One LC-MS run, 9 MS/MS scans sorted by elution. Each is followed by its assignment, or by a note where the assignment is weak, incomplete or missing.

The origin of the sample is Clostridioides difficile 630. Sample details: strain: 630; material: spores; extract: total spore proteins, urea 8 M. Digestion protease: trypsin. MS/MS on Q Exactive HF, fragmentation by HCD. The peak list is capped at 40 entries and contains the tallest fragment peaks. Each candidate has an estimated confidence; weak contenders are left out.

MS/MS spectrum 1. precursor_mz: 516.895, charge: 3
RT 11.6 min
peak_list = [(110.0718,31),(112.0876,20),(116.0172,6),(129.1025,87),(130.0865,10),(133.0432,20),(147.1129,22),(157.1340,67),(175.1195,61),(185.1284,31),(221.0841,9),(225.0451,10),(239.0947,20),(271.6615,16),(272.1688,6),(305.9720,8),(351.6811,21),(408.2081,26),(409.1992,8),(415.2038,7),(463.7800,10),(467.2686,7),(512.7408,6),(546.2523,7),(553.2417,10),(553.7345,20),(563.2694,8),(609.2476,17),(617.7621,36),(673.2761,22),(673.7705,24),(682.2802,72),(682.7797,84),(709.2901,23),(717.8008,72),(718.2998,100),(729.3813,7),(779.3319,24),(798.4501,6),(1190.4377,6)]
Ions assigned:
y1+ +R 175.1195
y3+ +N(-nh3)H 409.1992
y4+ +H 546.2523
y5++ +R 351.6811
y8++ +C(cam)ED 553.7345
y10++ +EE 682.7797
y11++ +A 718.2998
b2+ +LA 185.1284
y9-H2O++ 609.2476
y10-H2O++ 673.7705
y11-H2O++ 709.2901
a2+ 157.1340
imm(H) 110.0718
imm(R-NH3) 112.0876
imm(C(cam)) 133.0432
Sequence: LAEEC(cam)EDRHN(-nh3)HR
Match confidence: low, 40%
Other contenders: something else (low, 60%)

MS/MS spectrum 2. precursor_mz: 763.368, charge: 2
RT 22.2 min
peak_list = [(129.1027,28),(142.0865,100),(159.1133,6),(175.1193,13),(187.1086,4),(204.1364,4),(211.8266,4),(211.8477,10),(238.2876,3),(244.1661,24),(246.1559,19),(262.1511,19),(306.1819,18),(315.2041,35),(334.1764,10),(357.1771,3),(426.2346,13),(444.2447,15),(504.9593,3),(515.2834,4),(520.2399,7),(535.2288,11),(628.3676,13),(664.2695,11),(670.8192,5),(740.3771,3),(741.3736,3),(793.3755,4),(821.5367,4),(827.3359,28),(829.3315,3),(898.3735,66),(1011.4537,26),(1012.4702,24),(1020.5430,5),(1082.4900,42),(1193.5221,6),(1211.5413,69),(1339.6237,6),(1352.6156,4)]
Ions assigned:
y1+ +R 175.1193
y2+ +A 246.1559
y4+ +C(cam)E 535.2288
y5+ +E 664.2695
y6+ +Y 827.3359
y7+ +A 898.3735
y8+ +L 1011.4537
y9+ +A 1082.4900
y10+ +E 1211.5413
y11+ +K 1339.6237
b2+ +K(cm)K 315.2041
b3+ +E 444.2447
b4+ +A 515.2834
b5+ +L 628.3676
y10-H2O+ 1193.5221
b3-H2O+ 426.2346
a1+ 159.1133
Sequence: K(cm)KEALAYEC(cam)EAR
Match confidence: medium, 65%
Other contenders: (cm)-KKEALAYEC(cam)EAR (very low, 5%); something else (very low, 30%)

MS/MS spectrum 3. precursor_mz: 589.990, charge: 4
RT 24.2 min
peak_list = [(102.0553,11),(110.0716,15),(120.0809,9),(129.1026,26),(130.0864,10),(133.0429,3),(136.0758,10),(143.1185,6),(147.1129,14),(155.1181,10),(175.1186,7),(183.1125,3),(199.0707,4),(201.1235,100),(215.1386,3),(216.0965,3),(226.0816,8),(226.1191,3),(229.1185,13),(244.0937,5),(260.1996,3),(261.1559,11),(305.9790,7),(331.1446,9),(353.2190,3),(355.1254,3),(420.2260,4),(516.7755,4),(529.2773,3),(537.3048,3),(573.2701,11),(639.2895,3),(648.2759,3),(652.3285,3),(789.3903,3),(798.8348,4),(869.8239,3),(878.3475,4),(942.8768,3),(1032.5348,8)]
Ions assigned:
y1+ +K 147.1129
y2+ +N 261.1559
y4+ +YL 537.3048
y5+ +D 652.3285
y6+ +H 789.3903
y13++ 878.3475
y14++ +E 942.8768
b2+ +N(deam)I 229.1185
y1-H2O+ 129.1026
y1-NH3+ 130.0864
a2+ 201.1235
internal EN-CO 216.0965
internal EN-H2O 226.0816
internal EN 244.0937
imm(E) 102.0553
imm(H) 110.0716
imm(C(cam)) 133.0429
imm(Y) 136.0758
Sequence: N(deam)IENEC(cam)NC(cam)EHEHHDYLNK as its M+1 isotope
Match confidence: fairly high, 90%
Monoisotopic mass: 2354.9281 Da
Protein: Peroxiredoxin (cotE, Q18BV5)

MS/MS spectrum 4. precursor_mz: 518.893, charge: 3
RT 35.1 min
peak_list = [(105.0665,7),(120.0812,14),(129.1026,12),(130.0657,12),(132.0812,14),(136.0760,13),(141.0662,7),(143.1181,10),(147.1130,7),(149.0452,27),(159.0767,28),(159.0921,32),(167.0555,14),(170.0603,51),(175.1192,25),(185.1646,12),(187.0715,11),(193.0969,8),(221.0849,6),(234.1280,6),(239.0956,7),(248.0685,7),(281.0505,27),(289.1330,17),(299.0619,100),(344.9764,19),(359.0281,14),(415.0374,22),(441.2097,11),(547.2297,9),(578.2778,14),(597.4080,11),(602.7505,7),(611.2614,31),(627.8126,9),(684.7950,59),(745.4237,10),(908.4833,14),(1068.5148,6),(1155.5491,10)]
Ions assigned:
y1+ +R 175.1192
y6++ 441.2097
y8++ +N(-nh3)D 547.2297
y9++ +Q 611.2614
y10++ +F 684.7950
y9-NH3++ 602.7505
imm(F) 120.0812
imm(Y) 136.0760
imm(W) 159.0921
Sequence: WFQN(-nh3)DREEYER
Match confidence: medium, 70%
Other contenders: something else (very low, 30%)

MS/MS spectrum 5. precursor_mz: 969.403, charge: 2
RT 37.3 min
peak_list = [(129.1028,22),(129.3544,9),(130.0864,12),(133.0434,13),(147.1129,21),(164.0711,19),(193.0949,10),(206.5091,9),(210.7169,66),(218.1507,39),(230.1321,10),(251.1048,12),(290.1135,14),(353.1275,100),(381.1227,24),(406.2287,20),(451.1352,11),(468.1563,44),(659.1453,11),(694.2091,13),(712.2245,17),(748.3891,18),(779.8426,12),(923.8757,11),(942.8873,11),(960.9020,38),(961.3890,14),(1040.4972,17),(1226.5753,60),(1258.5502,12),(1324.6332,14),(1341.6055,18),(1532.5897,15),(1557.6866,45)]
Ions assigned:
y1+ +K 147.1129
y2+ +A 218.1507
y4+ +ST 406.2287
y7+ +RGE 748.3891
y9+ +YE 1040.4972
y10+ +W 1226.5753
y11+ +D 1341.6055
y13+ +SE 1557.6866
b2+ +(cam)-C(cam)Y 381.1227
b3+ +S 468.1563
b5+ +ED 712.2245
b11+ 1532.5897
y1-H2O+ 129.1028
y1-NH3+ 130.0864
b5-H2O+ 694.2091
a2+ 353.1275
parent-NH3++ 960.9020
internal YS 251.1048
imm(C(cam)) 133.0434
Sequence: (cam)-C(cam)YSEDWYERGESTAK
Match confidence: medium, 70%
Other contenders: something else (very low, 30%)

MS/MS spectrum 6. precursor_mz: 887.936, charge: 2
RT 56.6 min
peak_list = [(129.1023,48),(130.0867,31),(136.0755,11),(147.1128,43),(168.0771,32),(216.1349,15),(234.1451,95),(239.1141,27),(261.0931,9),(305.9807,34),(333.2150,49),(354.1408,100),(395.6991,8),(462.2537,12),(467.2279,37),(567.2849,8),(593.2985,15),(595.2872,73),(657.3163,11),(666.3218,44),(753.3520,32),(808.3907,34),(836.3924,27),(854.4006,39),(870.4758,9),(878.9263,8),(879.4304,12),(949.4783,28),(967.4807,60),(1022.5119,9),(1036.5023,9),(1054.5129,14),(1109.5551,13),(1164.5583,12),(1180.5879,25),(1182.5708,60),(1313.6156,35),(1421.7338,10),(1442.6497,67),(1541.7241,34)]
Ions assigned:
y1+ +K 147.1128
y2+ +S 234.1451
y3+ +V 333.2150
y4+ +E 462.2537
y5+ +M 593.2985
y7+ +SQ 808.3907
y9+ +TI 1022.5119
y10+ +S 1109.5551
y11+ +A 1180.5879
y13+ +LQ 1421.7338
b4+ 354.1408
b5+ +L 467.2279
b6+ +Q 595.2872
b7+ +A 666.3218
b8+ +S 753.3520
b9+ +T 854.4006
b10+ +I 967.4807
b11+ +S 1054.5129
b12+ +Q 1182.5708
b13+ +M 1313.6156
b14+ +E 1442.6497
b15+ +V 1541.7241
y1-H2O+ 129.1023
y1-NH3+ 130.0867
y2-H2O+ 216.1349
b2-H2O+ 168.0771
b3-H2O+ 239.1141
b9-H2O+ 836.3924
b10-H2O+ 949.4783
b11-H2O+ 1036.5023
b12-H2O+ 1164.5583
a6+ 567.2849
parent-H2O++ 878.9263
parent-NH3++ 879.4304
Sequence: QGAD(-h2o)LQASTISQMEVSK
Match confidence: fairly high, 85%
Other contenders: something else (very low, 15%)
Monoisotopic mass: 1773.8567 Da
Protein: Aminotransferase (CD630_36640, Q181R8)

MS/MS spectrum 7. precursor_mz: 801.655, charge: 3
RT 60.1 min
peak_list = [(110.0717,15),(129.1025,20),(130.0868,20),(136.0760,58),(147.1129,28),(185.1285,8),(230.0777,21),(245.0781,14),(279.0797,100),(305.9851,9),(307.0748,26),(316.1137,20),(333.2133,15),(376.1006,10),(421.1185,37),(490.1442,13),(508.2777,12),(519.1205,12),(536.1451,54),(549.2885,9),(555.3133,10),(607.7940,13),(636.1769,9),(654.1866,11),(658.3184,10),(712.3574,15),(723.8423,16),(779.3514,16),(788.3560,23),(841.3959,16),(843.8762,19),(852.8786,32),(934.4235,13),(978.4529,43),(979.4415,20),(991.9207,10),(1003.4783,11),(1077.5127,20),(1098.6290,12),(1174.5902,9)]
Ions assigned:
y1+ +K 147.1129
y3+ +SV 333.2133
y5+ +SE 549.2885
y6+ +Y 712.3574
y7+ +E 841.3959
y8+ +H 978.4529
y9+ +V 1077.5127
y10++ +H 607.7940
y11++ +T 658.3184
y12++ +M 723.8423
y13++ +E 788.3560
y14++ +E 852.8786
y16++ +DY 991.9207
b2+ +C(pyrocam)Y 307.0748
b3+ +N 421.1185
b4+ +D 536.1451
y1-H2O+ 129.1025
y1-NH3+ 130.0868
y13-H2O++ 779.3514
y14-H2O++ 843.8762
b4-NH3+ 519.1205
a2+ 279.0797
internal ND 230.0777
imm(H) 110.0717
imm(Y) 136.0760
Sequence: C(pyrocam)YNDYEEMTHVHEYSESVK
Match confidence: medium, 75%
Other contenders: something else (very low, 25%)

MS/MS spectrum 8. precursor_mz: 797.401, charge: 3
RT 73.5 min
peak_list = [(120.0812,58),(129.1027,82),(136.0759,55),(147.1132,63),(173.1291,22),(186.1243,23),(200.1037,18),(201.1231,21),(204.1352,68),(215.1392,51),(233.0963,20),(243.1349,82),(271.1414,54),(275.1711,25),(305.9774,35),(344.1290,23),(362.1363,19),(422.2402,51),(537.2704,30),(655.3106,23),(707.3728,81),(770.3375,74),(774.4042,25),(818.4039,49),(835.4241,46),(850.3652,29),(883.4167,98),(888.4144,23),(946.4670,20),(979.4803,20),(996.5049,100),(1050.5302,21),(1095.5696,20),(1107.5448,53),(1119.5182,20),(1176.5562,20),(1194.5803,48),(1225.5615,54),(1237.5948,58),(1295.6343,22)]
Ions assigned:
y1+ +K 147.1132
y2+ +G 204.1352
y3+ +A 275.1711
y4+ +F 422.2402
y5+ +D 537.2704
y7+ +GL 707.3728
y8+ +Q 835.4241
y10+ +SQ 1050.5302
y11+ +G 1107.5448
y12+ +S 1194.5803
y13+ +T 1295.6343
b6+ 655.3106
b7+ +D 770.3375
b8+ +I 883.4167
b9+ +L 996.5049
b10+ +V 1095.5696
y1-H2O+ 129.1027
y2-H2O+ 186.1243
y8-NH3+ 818.4039
y9-NH3+ 946.4670
y12-H2O+ 1176.5562
b9-NH3+ 979.4803
internal VT-CO 173.1291
internal VT 201.1231
imm(F) 120.0812
Sequence: TNVN(-nh3)KDDILVTSGSQQGLDFAGK
Match confidence: very low, 35%
Other contenders: TN(-nh3)VNKDDILVTSGSQQGLDFAGK (very low, 35%); something else (very low, 30%)

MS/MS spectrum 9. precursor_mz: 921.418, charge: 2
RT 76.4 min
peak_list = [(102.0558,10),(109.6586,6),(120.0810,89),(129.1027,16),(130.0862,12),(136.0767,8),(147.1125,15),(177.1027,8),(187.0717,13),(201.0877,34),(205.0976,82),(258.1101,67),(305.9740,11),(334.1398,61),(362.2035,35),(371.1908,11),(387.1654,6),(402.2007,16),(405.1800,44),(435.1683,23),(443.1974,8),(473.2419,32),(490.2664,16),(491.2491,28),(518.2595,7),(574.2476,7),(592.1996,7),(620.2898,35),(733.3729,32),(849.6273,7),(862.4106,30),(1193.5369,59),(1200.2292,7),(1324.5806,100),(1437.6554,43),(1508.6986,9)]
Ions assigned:
y1+ +K 147.1125
y3+ +SQ 362.2035
y4+ +E 491.2491
y5+ +E 620.2898
y6+ +L 733.3729
y7+ +E 862.4106
y10+ +D(-h2o)AY 1193.5369
y11+ +M 1324.5806
y12+ +L 1437.6554
y13+ +A 1508.6986
b2+ +FG 205.0976
b3+ +E 334.1398
b4+ +A 405.1800
b5+ +L 518.2595
y1-H2O+ 129.1027
y1-NH3+ 130.0862
y4-H2O+ 473.2419
b4-H2O+ 387.1654
a2+ 177.1027
a5+ 490.2664
internal GE 187.0717
internal EA 201.0877
internal GEA 258.1101
internal GEAL 371.1908
imm(E) 102.0558
imm(F) 120.0810
imm(Y) 136.0767
Sequence: FGEALMD(-h2o)AYELEESQK
Match confidence: fairly high, 85%
Other contenders: something else (very low, 15%)
Monoisotopic mass: 1840.8189 Da
Protein: Spore coat protein, manganese catalase (cotD, Q181Y5)